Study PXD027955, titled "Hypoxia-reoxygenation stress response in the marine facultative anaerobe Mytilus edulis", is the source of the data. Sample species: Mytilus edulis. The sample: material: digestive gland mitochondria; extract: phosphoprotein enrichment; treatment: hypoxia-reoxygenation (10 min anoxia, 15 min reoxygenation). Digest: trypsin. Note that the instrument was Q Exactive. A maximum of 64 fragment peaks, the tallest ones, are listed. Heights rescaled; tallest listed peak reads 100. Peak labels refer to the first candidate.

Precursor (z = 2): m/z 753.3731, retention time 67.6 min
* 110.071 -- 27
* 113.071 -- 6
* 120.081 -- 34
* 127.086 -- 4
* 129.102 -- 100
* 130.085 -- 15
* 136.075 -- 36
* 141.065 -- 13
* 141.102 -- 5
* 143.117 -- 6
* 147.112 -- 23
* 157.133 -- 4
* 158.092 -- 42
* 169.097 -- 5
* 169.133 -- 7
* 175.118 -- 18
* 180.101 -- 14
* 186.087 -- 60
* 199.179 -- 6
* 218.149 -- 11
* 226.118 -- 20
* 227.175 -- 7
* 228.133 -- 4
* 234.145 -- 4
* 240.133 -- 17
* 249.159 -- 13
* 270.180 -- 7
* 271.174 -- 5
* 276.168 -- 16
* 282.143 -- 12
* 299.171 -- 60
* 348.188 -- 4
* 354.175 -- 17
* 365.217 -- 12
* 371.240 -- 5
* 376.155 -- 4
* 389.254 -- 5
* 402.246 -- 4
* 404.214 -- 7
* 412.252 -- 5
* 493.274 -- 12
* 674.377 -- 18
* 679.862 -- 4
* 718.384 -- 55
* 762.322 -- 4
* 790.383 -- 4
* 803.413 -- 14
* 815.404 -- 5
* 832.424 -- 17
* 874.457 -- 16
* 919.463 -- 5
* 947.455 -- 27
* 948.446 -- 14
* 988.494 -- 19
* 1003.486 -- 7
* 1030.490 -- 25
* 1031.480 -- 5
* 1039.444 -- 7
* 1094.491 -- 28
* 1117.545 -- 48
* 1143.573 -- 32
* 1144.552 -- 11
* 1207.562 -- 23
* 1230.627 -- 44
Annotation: 120.08 is imm(F), 129.10 is y1-H2O, 130.09 is y1-NH3, 147.11 is y1, 158.09 is a2, 186.09 is b2, 199.18 is int. IL-CO, 218.15 is y2, 226.12 is int. PQ, 227.18 is int. IL, 271.17 is a3, 282.14 is b3-NH3, 299.17 is b3, 348.19 is y3-NH3, 354.18 is int. PQQ, 365.22 is y3, 376.16 is int. LM(ox)D, 412.25 is b4, 493.27 is y4, 718.38 is y6, 815.40 is y7-NH3, 832.42 is y7, 947.46 is y8, 1030.49 is y9-CH4SO, 1094.49 is y9, 1143.57 is y10-CH4SO, 1207.56 is y10
ID: NAILM(ox)DNPQQFAK (prob. 99%)
Molecular formula: C65H104N18O21S
Calculated monoisotopic mass: 1504.7344 Da
Mass error: -1.8 ppm
Share of listed intensity explained: 60%
Cleavages seen: 10 of 12
From protein: V-type proton ATPase subunit H (MEDL_20398, A0A8S3RBV9)
Residues: 71-83
Species: Mytilus edulis
Measured neutral mass: 1504.732 Da
Residues whose order the peaks leave open: N1-A2, P8-Q9
Further peaks fit a co-eluting peptide: FKIENAEGETVLR, charge 2, m/z 753.40; its peaks: 175.12 is y1, 276.17 is b2, 389.25 is b3, 674.38 is y6, 874.46 is y8, 1117.55 is y10, 1230.63 is y11